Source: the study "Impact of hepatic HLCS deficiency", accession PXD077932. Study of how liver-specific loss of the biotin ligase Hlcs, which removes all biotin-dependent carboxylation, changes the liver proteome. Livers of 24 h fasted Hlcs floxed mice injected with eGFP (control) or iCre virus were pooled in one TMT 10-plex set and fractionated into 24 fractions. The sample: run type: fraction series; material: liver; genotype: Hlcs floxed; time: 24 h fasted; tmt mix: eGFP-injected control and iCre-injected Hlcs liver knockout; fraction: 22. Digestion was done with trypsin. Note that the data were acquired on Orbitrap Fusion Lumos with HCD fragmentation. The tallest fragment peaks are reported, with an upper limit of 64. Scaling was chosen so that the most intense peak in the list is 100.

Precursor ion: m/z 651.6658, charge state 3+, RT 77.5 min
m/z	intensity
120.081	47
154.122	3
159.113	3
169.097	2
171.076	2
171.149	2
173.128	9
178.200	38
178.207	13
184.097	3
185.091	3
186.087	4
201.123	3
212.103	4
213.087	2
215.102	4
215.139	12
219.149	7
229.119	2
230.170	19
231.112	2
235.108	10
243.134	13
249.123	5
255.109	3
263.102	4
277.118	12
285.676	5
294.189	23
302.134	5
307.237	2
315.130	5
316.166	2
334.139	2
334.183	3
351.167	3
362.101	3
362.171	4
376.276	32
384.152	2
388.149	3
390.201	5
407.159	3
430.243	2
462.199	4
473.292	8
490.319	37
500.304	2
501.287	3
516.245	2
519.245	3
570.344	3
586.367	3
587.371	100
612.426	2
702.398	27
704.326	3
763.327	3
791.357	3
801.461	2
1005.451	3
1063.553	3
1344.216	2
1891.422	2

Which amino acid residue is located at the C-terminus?
Lysine, symbol K.

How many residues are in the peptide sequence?
Peptide length = 15 residues.

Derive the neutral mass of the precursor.
1951.976 Da, where the mass equals 3 times (m/z − 1.00728).

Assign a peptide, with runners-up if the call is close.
{"IEFEGQSVDFVDPNK(tmt)": "99%"}

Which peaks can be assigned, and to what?
F immonium 120.081, internal DP-CO 185.091, internal GQ 186.087, internal PN 212.103, internal DP 213.087, internal VD 215.102, a2 215.139, tag ion 230.170, internal DF-CO 235.108, b2 243.134, internal EF-CO 249.123, internal DF 263.102, internal EF 277.118, y3-NH3++ 285.676, y3++ 294.189, internal SVD 302.134, internal EGQ 315.130, internal FEG 334.139, internal VDF 362.171, y1 376.276, b3 390.201, internal FEGQ 462.199, y2-NH3 473.292, y2 490.319, b4 519.245, y3-NH3 570.344, y3 587.371, y4 702.398, b6 704.326, b7 791.357, y5 801.461, b9 1005.451, y7 1063.553

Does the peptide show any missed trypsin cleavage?
Zero.